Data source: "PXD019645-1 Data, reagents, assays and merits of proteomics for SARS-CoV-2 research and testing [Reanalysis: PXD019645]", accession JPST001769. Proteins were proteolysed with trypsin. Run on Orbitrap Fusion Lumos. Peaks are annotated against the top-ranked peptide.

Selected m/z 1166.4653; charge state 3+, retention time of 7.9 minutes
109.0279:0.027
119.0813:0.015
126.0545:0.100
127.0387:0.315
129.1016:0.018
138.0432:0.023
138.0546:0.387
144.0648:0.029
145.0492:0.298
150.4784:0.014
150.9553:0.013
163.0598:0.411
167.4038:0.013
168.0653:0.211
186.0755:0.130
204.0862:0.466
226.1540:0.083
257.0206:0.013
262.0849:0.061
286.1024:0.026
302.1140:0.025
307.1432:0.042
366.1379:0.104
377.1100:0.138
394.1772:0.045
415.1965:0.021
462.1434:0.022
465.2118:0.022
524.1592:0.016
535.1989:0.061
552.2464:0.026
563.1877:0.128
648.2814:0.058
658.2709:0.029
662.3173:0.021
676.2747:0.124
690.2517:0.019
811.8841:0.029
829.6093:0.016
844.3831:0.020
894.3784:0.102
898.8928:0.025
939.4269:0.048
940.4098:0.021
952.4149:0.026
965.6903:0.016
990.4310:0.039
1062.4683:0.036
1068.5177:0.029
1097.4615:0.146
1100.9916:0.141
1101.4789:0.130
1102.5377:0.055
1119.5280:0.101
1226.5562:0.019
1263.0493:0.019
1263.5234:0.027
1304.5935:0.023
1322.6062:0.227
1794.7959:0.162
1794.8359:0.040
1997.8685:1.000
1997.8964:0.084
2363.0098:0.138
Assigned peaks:
- 307.1432: y(2)
- 394.1772: y(3)
- 465.2118: y(4)
- 552.2464: y(5)
- 894.3784: y(8)
- 1119.5280: y(10)
- 262.0849: b(2)
- 377.1100: b(3)
- 563.1877: b(4)
- 676.2747: b(5)
- 129.1016: y(1)-H2O
- 658.2709: b(5)-H2O
- 535.1989: a(4)
- 648.2814: a(5)
- 138.0546: ox HexNAc fragment
- 144.0648: ox HexNAc fragment
- 168.0653: ox HexNAc-2H2O
- 186.0755: ox HexNAc-H2O
- 204.0862: ox HexNAc
- 366.1379: ox HexHexNAc
- 1794.7959: Y0
- 1997.8685: Y1
- 2363.0098: Y3
- 226.1540: PK internal
- 302.1140: DW internal
- 415.1965: DWL internal
- 462.1434: C(cam)DW internal
Proposed peptide: TC(cam)DWLPKPN(HexNAc2Hex8)MSASC(cam)K (0.90)
Monoisotopic mass: 3496.3712 Da | Order not fixed by the main ion series: T1-C2, P6-K7, P8-M10, C14-K15